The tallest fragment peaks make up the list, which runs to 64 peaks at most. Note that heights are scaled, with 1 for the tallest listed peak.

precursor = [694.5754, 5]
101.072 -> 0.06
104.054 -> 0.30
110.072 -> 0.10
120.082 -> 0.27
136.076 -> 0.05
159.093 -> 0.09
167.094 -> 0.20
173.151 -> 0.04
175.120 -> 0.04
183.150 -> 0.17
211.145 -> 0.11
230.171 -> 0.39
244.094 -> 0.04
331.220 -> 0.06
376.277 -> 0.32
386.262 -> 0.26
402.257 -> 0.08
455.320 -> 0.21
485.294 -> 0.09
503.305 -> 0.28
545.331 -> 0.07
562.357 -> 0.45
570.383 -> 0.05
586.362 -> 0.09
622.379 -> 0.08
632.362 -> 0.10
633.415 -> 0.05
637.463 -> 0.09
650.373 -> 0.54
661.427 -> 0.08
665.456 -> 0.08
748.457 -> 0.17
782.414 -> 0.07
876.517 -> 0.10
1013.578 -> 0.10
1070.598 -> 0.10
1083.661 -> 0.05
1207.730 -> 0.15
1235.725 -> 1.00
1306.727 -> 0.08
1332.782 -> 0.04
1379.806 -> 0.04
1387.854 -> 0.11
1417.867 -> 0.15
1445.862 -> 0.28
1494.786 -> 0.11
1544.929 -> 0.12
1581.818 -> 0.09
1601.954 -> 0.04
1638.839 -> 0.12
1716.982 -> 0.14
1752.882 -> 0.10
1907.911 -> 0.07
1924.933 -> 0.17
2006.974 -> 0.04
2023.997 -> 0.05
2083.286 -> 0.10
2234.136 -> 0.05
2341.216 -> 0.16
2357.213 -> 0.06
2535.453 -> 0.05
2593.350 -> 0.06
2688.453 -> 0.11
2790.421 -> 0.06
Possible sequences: {"(+229.16)-TATFMPK(+229.16)PIVGDNGSGMH(+57.02)VHQSVWK(+229.16)": "50%", "(+229.16)-TATFMPK(+229.16)PIVGDNGSGMHVH(+57.02)QSVWK(+229.16)": "40%"}
The site of the modification is ambiguous.
Protein's organism: Cupriavidus necator | Neutral mass: 3467.841 Da
What each peak is (best match): 101.072 imm(Q), 104.054 imm(M), 110.072 imm(H), 120.082 imm(F), 159.093 imm(W), 183.150 PI-CO internal, 211.145 PI internal, 230.171 cleaved tag, 331.220 b1, 376.277 y1, 402.257 b2, 455.320 PK(+229.16) internal, 485.294 b3-H2O, 503.305 b3, 545.331 y2-NH3, 562.357 y2, 586.362 MPK(+229.16) internal, 622.379 a4, 632.362 b4-H2O, 650.373 b4, 661.427 y3, 665.456 PK(+229.16)PI internal, 748.457 y4, 782.414 y11-H2O++, 876.517 y5, 1013.578 y6, 1207.730 a7, 1235.725 b7, 1306.727 y8, 1332.782 b8, 1417.867 a9, 1445.862 b9, 1494.786 y10, 1544.929 b10, 1581.818 y11, 1601.954 b11, 1638.839 y12, 1716.982 b12, 1752.882 y13, 1907.911 y15-NH3, 1924.933 y15, 2006.974 y16-NH3, 2023.997 y16, 2234.136 y18, 2357.213 b18, 2593.350 b20, 2688.453 y20, 2790.421 b22-H2O

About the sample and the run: Origin (species): Cupriavidus necator H16. Conditions of this sample: strain: H16; material: cells. Enzyme: trypsin. Data acquired on Q Exactive. Fragment m/z values are singly charged equivalents where a charge could be assigned, and as recorded otherwise.